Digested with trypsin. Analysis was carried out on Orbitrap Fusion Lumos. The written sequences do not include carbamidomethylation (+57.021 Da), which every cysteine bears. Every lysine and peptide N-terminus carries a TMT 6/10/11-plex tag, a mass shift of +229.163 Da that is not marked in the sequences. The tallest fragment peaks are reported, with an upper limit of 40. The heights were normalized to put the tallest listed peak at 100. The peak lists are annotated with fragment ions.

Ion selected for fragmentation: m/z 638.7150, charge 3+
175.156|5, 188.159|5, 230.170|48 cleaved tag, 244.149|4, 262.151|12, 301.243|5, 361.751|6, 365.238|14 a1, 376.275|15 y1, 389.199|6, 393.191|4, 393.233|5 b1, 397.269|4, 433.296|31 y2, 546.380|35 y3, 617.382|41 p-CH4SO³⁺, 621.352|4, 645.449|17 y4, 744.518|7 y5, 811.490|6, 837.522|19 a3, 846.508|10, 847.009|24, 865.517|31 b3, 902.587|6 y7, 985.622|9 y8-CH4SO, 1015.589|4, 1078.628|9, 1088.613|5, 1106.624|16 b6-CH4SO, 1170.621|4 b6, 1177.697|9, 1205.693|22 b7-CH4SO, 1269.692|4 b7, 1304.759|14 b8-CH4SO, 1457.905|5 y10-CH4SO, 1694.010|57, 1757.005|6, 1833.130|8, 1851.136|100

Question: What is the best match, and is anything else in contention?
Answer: YKDM(ox)GTVVLGK
Conf.: 99%

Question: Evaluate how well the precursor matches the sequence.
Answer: The theoretical m/z is 638.7161, which gives an error of -1.7 ppm.

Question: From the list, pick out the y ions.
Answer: y1, y2, y3, y4, y5 and y7.

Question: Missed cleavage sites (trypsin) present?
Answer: The missed-cleavage count is 1, with no cut after K2.